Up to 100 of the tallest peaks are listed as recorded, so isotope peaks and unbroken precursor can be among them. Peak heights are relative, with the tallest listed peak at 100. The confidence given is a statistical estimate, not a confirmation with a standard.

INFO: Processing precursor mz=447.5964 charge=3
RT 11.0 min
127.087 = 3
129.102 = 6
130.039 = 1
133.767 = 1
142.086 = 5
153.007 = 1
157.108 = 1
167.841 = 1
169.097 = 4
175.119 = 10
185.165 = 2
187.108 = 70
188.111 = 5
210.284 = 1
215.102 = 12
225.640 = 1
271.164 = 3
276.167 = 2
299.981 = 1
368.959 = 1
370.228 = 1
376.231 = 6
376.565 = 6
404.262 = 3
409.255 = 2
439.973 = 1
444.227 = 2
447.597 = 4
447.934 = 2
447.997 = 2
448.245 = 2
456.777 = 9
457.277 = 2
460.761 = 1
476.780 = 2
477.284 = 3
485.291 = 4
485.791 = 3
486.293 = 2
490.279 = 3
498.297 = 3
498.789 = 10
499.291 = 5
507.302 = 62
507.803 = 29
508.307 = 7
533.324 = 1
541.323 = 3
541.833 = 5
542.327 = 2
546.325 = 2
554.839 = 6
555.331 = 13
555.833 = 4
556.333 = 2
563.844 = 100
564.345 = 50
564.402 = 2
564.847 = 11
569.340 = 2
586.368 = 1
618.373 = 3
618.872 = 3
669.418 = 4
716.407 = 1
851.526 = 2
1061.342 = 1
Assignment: DVITSRKHKTR
Probability correct: 0.99
Modified residues: none
Mass error: -0.8 ppm
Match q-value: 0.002
Taxon: Trichoplusia ni
Observed mass: 1339.767 Da
Ion assignments: 157.11 y1-18, 175.12 y1, 187.11 a2, 188.11 a2 M+1, 215.10 b2, 271.16 y4(2+), 276.17 y2, 376.23 y9(3+), 376.57 y9(3+) M+1, 404.26 y3, 409.26 y10(3+), 447.60 p(3+), 447.93 p(3+) M+1, 456.78 y7(2+), 457.28 y7(2+) M+1, 498.30 y8-18(2+), 498.79 y8-17(2+), 499.29 y8-17(2+) M+1, 507.30 y8(2+), 507.80 y8(2+) M+1, 508.31 y8(2+) M+2, 541.32 y4, 554.84 y9-18(2+), 555.33 y9-17(2+), 555.83 y9-17(2+) M+1, 556.33 y9-17(2+) M+2, 563.84 y9(2+), 564.35 y9(2+) M+1, 564.85 y9(2+) M+2, 669.42 y5

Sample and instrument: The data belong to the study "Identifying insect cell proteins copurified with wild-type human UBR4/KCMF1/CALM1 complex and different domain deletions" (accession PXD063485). The sample derives from Trichoplusia ni. Sample details: strain: High Five cells; material: purified recombinant human UBR4/KCMF1/CALM1 complex with copurified insect proteins; extract: HisTrap affinity and size-exclusion purification. The protease here was Asp-N. Acquired on Orbitrap Exploris 480 with HCD.